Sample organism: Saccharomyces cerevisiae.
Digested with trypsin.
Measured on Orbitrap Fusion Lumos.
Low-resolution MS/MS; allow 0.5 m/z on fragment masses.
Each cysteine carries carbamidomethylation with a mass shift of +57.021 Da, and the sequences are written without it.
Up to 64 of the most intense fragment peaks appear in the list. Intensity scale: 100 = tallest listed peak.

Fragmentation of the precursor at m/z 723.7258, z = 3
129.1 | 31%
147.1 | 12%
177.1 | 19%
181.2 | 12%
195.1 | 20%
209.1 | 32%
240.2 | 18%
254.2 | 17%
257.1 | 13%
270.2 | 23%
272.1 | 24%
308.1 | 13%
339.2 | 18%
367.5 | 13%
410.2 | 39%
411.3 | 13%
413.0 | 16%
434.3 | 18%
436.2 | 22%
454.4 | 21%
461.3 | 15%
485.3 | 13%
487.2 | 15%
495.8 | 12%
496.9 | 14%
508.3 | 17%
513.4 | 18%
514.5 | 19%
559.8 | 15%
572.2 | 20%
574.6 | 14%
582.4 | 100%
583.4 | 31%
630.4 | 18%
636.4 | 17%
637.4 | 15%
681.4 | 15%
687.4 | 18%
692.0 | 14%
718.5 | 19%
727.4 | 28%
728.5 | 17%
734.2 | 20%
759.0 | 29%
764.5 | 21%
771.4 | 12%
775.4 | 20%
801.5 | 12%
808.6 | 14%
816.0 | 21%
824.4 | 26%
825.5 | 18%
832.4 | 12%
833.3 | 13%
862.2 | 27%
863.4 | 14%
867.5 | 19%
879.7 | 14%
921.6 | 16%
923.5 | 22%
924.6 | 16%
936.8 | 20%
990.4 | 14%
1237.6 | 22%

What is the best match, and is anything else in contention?
1. RLS(ph)APEQQQQLEVPPLKK, probability 99%

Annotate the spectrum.
129.1	a1 or y1-H2O
147.1	y1
254.2	b5-H3PO4++
257.1	y2-H2O
270.2	b2
339.2	b3-H3PO4
410.2	b4-H3PO4
411.3	b4-H3PO4 M+1
485.3	y4
495.8	b8++
508.3	b4
559.8	b9++
582.4	y5
583.4	y5 M+1
636.4	b6-H3PO4
681.4	y6
718.5	y12++
734.2	b6
867.5	y15++
923.5	y8
924.6	y8 M+1
990.4	b8

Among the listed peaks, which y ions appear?
y1, y4, y5, y6, y8, y12 and y15.

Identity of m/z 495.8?
m/z 495.8 corresponds to b8++, i.e. the first 8 residues (RLSAPEQQ), charge 2+.